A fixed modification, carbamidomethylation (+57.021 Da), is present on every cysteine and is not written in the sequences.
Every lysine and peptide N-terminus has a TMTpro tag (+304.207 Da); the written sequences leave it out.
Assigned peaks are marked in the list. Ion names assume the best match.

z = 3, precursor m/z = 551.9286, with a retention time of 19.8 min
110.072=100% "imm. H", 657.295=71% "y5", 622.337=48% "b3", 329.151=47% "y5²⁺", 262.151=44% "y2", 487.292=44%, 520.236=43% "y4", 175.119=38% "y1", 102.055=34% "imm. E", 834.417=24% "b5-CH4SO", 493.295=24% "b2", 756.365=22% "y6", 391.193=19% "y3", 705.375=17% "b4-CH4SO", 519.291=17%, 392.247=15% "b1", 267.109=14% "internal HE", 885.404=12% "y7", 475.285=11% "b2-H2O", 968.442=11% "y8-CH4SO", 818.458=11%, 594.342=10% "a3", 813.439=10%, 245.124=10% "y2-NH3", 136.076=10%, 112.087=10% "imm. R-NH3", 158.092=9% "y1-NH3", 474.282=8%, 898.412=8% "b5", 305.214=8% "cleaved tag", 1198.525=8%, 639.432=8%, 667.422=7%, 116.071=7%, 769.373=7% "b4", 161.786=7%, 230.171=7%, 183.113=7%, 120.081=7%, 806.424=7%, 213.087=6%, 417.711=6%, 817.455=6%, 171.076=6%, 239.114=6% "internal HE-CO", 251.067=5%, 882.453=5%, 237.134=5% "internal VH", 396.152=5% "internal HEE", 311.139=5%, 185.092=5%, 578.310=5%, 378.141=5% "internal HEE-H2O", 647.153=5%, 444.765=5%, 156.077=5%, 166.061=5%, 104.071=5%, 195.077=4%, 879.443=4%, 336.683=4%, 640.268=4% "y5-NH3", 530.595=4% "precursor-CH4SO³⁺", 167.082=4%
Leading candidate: STEM(ox)EVHEESR (99%)
Formula: C60[13C]7H109N17[15N]2O27S | Monoisotopic mass: 1652.7637 Da | Source protein: Phosphatase and actin regulator 2 (PHACTR2, O75167) | Protein positions: 616-626 | Taxon: Homo sapiens | Observed mass: 1652.764 Da

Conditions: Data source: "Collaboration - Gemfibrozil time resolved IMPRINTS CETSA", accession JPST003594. The sample comes from Homo sapiens. Sample details: strain: PC3; fraction: 12. The enzyme used for digestion was trypsin. Setup: Q Exactive, HCD.